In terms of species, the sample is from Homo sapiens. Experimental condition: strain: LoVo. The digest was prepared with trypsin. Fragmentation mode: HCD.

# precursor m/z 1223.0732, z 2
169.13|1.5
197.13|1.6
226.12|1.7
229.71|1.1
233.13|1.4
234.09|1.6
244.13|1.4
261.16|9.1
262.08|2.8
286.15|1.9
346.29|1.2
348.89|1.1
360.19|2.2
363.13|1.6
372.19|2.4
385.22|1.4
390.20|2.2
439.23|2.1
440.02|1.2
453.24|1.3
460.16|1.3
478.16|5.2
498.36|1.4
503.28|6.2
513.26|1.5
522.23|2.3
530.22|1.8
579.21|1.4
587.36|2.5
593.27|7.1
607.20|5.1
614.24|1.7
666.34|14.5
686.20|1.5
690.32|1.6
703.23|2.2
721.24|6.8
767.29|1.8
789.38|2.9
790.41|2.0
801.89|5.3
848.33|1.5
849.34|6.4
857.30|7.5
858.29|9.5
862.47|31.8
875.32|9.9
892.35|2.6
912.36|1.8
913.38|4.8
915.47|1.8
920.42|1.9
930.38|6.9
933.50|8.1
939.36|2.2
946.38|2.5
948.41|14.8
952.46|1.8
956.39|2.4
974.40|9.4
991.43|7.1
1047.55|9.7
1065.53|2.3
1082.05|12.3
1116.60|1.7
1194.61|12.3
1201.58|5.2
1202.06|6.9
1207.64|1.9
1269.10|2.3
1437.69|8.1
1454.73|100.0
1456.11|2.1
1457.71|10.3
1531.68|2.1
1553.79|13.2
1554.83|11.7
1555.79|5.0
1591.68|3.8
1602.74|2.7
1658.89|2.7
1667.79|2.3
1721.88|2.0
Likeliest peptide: C(+57.02)TTDENK(+43.01)VPYFNAPVYLENK
Conf.: 0.99
Formula: C108H161N27O36S; Calculated mass: 2444.1318 Da; Matched intensity: 63%; Bond coverage: 15 of 19; Organism: Homo sapiens; Observed mass: 2444.132 Da
What each peak is:
internal-VP-CO: 169.13
internal-VP: 197.13
a2: 234.09
y2-NH3: 244.13
y2: 261.16
b2: 262.08
internal-NK(+43.01): 286.15
internal-VPY: 360.19
b3: 363.13
y3-H2O: 372.19
internal-NK(+43.01)V: 385.22
y3: 390.20
b4-H2O: 460.16
b4: 478.16
y4: 503.28
internal-PYFN: 522.23
internal-DENK(+43.01): 530.22
internal-PYFNA: 593.27
b5: 607.20
y5: 666.34
internal-PYFNAP: 690.32
b6-H2O: 703.23
b6: 721.24
y7: 862.47
b7-NH3: 875.32
b7: 892.35
y8: 933.50
b8-NH3: 974.40
b8: 991.43
y9: 1047.55
y10: 1194.61
y12-NH3: 1437.69
y12: 1454.73
y13: 1553.79